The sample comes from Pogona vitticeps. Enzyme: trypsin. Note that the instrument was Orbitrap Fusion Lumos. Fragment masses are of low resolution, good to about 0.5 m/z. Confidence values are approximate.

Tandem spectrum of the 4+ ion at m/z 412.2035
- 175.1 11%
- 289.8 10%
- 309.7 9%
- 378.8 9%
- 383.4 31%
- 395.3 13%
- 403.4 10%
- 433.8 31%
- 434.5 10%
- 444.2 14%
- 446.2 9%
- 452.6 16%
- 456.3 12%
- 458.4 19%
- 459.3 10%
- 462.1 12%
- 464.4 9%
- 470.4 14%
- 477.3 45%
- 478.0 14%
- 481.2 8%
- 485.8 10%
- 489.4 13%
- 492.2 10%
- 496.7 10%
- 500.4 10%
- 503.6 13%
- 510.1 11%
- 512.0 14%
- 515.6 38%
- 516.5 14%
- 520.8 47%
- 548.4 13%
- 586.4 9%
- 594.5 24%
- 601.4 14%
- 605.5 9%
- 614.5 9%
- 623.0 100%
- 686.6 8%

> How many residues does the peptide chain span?
Peptide length = 15 residues.

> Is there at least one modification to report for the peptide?
No.

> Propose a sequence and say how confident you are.
TGDKGFSSTFTGERR - confident, 99%

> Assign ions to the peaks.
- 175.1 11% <y1>
- 289.8 10% <?>
- 309.7 9% <?>
- 378.8 9% <?>
- 383.4 31% <y6++>
- 395.3 13% <?>
- 403.4 10% <?>
- 433.8 31% <y7++>
- 434.5 10% <?>
- 444.2 14% <?>
- 446.2 9% <?>
- 452.6 16% <?>
- 456.3 12% <?>
- 458.4 19% <?>
- 459.3 10% <?>
- 462.1 12% <?>
- 464.4 9% <?>
- 470.4 14% <?>
- 477.3 45% <y8++>
- 478.0 14% <?>
- 481.2 8% <?>
- 485.8 10% <?>
- 489.4 13% <?>
- 492.2 10% <?>
- 496.7 10% <?>
- 500.4 10% <?>
- 503.6 13% <?>
- 510.1 11% <?>
- 512.0 14% <?>
- 515.6 38% <y14+++>
- 516.5 14% <?>
- 520.8 47% <y9++>
- 548.4 13% <?>
- 586.4 9% <?>
- 594.5 24% <y10++>
- 601.4 14% <?>
- 605.5 9% <?>
- 614.5 9% <?>
- 623.0 100% <y11++>
- 686.6 8% <?>

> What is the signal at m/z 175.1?
The ion y1 gives the peak at m/z 175.1; it corresponds to the last residue (R), charge 1+.

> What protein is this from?
Corrinoid adenosyltransferase MMAB (MMAB, A0A6J0UBW0), residues 56 to 70.

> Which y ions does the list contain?
y1, y6, y7, y8, y9, y10, y11 and y14.

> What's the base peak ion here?
The ion y11++ accounts for m/z 623.0: the last 11 residues (GFSSTFTGERR), charge 2+.